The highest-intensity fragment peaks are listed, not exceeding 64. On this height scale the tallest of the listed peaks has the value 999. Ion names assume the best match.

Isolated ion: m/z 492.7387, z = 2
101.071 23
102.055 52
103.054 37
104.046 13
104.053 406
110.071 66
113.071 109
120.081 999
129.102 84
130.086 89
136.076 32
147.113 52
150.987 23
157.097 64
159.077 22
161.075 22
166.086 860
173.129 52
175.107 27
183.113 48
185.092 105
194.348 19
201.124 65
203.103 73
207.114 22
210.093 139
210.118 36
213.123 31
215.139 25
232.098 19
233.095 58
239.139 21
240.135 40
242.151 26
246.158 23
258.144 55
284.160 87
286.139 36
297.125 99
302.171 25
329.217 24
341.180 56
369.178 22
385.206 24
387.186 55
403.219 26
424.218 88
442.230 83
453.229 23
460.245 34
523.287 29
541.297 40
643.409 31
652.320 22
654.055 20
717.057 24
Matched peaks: y1 +F (166.09); y2 +M (297.13); b2 +TT (203.10); b3 +V (302.17); b4 +T (403.22); b5 +G (460.25); b2-H2O (185.09); b3-H2O (284.16); b4-H2O (385.21); b5-H2O (442.23); b6-H2O (541.30); a2 (175.11); internal-GV-CO (129.10); internal-GV (157.10); internal-TG (159.08); internal-TV-CO (173.13); internal-TV-H2O (183.11); internal-TV (201.12); internal-VTG-H2O (240.14); internal-VTG (258.14); internal-GVE (286.14); internal-TGVE (387.19); imm(E) (102.06); imm(M) (104.05); imm(F) (120.08)
Rank 1: TTVTGVEMF
Certainty: confident, 99%
Modified residues: none
Calculated monoisotopic mass: 983.4634 Da
Precursor error: -0.5 ppm
Intensity explained: 74%
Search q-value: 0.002
From protein: Elongation factor Tu (tuf, P33166)
Organism: Bacillus subtilis
Residues whose order the peaks leave open: V6-E7

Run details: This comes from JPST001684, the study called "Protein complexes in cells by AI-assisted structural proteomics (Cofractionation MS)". The sample was taken from Bacillus subtilis subsp. subtilis str. 168. Conditions of this sample: strain: 168. Cleaved with trypsin. The mass spectrometer used for acquisition was Q Exactive.